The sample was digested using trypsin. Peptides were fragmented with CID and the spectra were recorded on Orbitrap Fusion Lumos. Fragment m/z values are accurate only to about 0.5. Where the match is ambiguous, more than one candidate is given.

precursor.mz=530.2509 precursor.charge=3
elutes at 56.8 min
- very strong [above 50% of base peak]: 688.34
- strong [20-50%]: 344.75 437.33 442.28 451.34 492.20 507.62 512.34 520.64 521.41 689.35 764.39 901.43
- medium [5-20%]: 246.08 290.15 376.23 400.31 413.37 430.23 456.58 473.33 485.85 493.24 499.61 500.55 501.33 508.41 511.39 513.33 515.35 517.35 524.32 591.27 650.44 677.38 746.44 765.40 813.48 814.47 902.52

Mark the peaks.
- y2, 290.15
- y6^2, 344.75
- y7^2, 413.37
- b5-H2O^2, 442.28
- b5^2, 451.34
- y8^2, 456.58
- b2-H2O, 473.33
- y4, 492.20
- y4 isotope, 493.24
- b6^2, 499.61
- precursor-H2O^3, 524.32
- y5, 591.27
- b9^2, 650.44
- b3, 677.38
- y6, 688.34
- y6 isotope, 689.35
- b4-H2O, 746.44
- b4, 764.39
- b4 isotope, 765.40
- b5, 901.43
- b5 isotope, 902.52

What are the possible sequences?
(+229.16)-C(+57.02)TWSHPVSDRD
Match confidence: 99%

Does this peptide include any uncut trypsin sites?
Missed after R10; count 1.